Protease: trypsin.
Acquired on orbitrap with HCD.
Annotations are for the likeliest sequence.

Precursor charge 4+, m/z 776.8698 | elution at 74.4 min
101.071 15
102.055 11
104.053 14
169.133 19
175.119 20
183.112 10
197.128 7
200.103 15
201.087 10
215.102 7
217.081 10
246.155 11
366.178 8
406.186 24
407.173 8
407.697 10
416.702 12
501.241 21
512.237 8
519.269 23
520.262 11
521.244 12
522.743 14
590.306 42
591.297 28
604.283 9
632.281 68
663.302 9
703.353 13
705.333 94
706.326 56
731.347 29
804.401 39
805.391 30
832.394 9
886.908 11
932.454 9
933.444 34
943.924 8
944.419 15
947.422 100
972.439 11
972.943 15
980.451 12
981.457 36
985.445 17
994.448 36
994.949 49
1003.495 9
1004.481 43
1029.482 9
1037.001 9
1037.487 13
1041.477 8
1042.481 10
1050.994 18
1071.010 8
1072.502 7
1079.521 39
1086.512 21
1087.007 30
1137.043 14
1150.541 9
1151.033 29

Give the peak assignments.
175.119 y1, 246.155 y2, 406.186 y3, 519.269 y4, 590.306 y5, 705.333 y6, 804.401 y7, 933.444 y8, 1004.481 y9, 981.457 y17(2+), 1079.521 y19(2+), 1137.043 y20(2+), 501.241 b5, 632.281 b6, 731.347 b7, 366.178 b7(2+), 832.394 b8, 416.702 b8(2+), 947.422 b9, 522.743 b10(2+), 886.908 b16(2+), 943.924 b17(2+), 994.448 b18(2+), 663.302 b18(3+), 1050.994 b19(2+), 1086.512 b20(2+), 1151.033 b21(2+), 972.943 y17-NH3(2+), 1071.010 y19-NH3(2+), 407.697 b8-H2O(2+), 985.445 b18-H2O(2+), 1042.481 b19-NH3(2+), 604.283 a6, 703.353 a7, 169.133 int PV-CO, 197.128 int PV, 201.087 int EA, 215.102 int VD, 217.081 int SE, 102.055 immonium E, 104.053 immonium M, 944.419 b17(2+) 13C, 994.949 b18(2+) 13C, 1087.007 b20(2+) 13C

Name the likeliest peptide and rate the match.
1) RSEAGMVTDPVTC[Carbamidomethyl]RPDNTLAQ[Deamidated]VDALC[Carbamidomethyl]AR - 0.98